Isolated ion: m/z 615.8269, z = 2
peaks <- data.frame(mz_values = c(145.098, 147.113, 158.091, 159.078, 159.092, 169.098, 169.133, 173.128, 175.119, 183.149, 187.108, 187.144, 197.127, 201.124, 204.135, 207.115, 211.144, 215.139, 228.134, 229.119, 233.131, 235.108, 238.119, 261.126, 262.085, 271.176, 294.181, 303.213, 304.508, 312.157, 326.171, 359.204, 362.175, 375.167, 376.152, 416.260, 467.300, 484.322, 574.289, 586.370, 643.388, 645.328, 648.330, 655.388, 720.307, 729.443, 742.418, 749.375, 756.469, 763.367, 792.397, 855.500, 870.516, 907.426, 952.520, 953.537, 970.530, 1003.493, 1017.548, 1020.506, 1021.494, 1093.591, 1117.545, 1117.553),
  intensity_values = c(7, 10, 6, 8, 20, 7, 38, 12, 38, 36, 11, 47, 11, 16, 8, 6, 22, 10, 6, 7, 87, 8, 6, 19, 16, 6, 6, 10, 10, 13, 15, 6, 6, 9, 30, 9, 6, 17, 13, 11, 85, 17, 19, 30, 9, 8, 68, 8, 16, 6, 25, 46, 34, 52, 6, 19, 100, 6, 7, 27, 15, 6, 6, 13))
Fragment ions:
  907.426 y8
  175.119 y1
  183.149 a2
  1020.506 y9
  792.397 y7
  211.144 b2
  645.328 y6
  326.171 int(PLD)
  1117.553 y10
  574.289 y5
  1003.493 y9-17
  359.204 y3
  158.091 y1-17
Peptide: LPLDFANTPSR [secure, 99%]
Formula: C55H87N15O17
Taxon: Homo sapiens
Neutral mass: 1229.639 Da
Order not shown by the fragments: N7-T8, P9-S10
Another precursor seems to contribute: M[+15.9949]IDLSGNPVLR [z=2] - b2 261.126, b3 376.152, y4 484.322, y6 655.388, y7 742.418, y8 855.500, y9 970.530

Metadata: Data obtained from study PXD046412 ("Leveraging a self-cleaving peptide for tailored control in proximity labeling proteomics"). The specimen is from Homo sapiens. The study tests a T2A self-cleaving peptide and a non-cleavable mutant as matched controls for TurboID proximity labeling, so that the protein of interest is present in both experimental and control setups. It is applied to find interactors of the glucocorticoid receptor and the SARS-CoV-2 nucleocapsid and NSP7 proteins in doxycycline-inducible human cells. The sample: material: cells; extract: streptavidin pull-down of biotinylated proteins. The digest was prepared with trypsin. Note that the instrument was Q Exactive HF. These are deconvoluted peaks, so an ion of higher charge, the precursor included, can appear at its 1+ m/z.